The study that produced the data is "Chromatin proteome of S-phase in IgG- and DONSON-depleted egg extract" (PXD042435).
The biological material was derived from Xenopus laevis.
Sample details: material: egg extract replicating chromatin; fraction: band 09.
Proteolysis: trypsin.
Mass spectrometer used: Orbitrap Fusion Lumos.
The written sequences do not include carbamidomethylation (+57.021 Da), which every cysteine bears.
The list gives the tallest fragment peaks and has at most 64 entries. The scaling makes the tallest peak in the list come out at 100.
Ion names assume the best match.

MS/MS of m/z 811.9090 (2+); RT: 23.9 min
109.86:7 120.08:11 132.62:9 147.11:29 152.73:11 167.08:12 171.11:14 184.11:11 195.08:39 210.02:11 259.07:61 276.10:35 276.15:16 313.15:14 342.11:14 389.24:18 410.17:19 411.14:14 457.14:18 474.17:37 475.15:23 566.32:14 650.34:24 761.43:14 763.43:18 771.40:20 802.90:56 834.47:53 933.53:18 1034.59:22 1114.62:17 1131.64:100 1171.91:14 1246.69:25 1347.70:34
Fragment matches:
- 147.11: y1 +K
- 276.15: y2 +E
- 389.24: y3 +L
- 650.34: y5 +NF
- 763.43: y6 +L
- 834.47: y7 +A
- 933.53: y8 +V
- 1034.59: y9 +T
- 1131.64: y10 +P
- 566.32: y10 2+
- 1347.70: y12 +TD
- 276.10: b2 +QM(ox)
- 1114.62: y10-NH3
- 259.07: b2-NH3
- 313.15: b3-CH4SO
- 474.17: b4-H2O
- 475.15: b4-NH3
- 802.90: precursor-H2O 2+
- 171.11: int. VA
- 120.08: immonium F
Likeliest peptide: QM(ox)TDPTVALNFLEK
Posterior probability: 99%
Mods: oxidation on M2; Chemical formula: C71H115N17O24S; Calculated mass: 1621.8022 Da; Neutral mass: 1621.803 Da; Stretches of unproven order: Q1-M2, T3-D4, N10-F11